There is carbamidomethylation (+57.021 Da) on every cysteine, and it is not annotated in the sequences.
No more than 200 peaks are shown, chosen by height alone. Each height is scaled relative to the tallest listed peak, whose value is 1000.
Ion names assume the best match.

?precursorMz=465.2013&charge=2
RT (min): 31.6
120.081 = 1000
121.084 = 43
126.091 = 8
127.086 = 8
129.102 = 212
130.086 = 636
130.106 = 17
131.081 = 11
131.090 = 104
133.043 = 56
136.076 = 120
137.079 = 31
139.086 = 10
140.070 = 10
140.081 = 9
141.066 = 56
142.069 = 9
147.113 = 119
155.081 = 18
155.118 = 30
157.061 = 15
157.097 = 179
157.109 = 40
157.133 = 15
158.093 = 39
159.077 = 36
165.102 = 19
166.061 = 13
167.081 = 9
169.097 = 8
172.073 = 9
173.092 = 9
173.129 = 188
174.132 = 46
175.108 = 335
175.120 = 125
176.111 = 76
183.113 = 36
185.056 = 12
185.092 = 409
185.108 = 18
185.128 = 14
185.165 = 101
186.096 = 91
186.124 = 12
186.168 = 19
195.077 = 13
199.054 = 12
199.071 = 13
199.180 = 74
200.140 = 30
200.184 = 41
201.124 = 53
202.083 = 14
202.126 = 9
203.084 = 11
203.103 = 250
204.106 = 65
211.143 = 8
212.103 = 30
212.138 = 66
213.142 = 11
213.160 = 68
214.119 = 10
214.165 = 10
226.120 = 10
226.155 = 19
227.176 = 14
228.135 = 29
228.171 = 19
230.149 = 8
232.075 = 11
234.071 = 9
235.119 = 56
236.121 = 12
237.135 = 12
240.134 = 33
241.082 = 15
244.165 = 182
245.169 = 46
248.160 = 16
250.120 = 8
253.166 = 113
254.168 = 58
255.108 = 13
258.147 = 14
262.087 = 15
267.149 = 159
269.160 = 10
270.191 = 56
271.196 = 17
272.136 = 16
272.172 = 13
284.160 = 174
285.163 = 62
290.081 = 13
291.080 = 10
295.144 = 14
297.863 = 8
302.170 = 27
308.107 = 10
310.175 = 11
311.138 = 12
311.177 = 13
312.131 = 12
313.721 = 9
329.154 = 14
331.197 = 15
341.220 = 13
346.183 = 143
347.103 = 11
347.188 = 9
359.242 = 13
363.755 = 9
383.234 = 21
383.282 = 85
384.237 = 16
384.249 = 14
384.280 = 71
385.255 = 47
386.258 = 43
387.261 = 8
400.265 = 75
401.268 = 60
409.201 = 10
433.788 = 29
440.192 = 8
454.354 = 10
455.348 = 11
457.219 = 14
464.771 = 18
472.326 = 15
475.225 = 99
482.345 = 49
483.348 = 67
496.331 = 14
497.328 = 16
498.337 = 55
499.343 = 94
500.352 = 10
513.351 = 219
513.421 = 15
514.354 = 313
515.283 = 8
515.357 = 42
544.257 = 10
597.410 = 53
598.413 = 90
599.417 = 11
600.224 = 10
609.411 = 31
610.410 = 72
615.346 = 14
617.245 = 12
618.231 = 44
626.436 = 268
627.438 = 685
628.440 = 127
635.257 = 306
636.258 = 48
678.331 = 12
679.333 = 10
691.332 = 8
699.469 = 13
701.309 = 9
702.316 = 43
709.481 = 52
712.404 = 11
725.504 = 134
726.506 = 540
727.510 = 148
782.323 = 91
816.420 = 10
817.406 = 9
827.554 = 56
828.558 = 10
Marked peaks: Imm-F 120.081 | Imm-F iso1 121.084 | Imm-C(cam) 133.043 | y1-H2O 157.109 | y1-NH3 158.093 | y1 175.120 | a2 267.149 | y2-NH3 272.136 | b2 295.144 | y3-NH3 329.154 | y3 346.183 | CEG internal 347.103 | y3 iso1 347.188 | y4-H2O 457.219 | y4 475.225 | y5-H2O 617.245 | y5-NH3 618.231 | y5 635.257 | y5 iso1 636.258 | y6 782.323
Top candidate: FFCEGNR
Confidence: secure, 99%
PTMs: only the fixed ones
Calculated monoisotopic mass: 928.3861 Da
Precursor mass error: +2.1 ppm
Share of listed intensity explained: 20%
Bond coverage: 5 of 6
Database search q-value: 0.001
Measured neutral mass: 928.388 Da
Probable second peptide in the scan: TTVLIRPK, 2+, precursor 464.30. Ions: y1 147.113 | b2 203.103 | y2 244.165 | b3 302.170 | y3 400.265 | y4 513.351 | y5 626.436 | y6 725.504

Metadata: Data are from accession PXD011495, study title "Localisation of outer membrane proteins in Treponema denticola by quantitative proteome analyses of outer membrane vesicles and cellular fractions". Taxon: Treponema denticola ATCC 35405. Conditions of this sample: strain: ATCC 35405. The proteins underwent trypsin digestion. Note that the instrument was Q Exactive.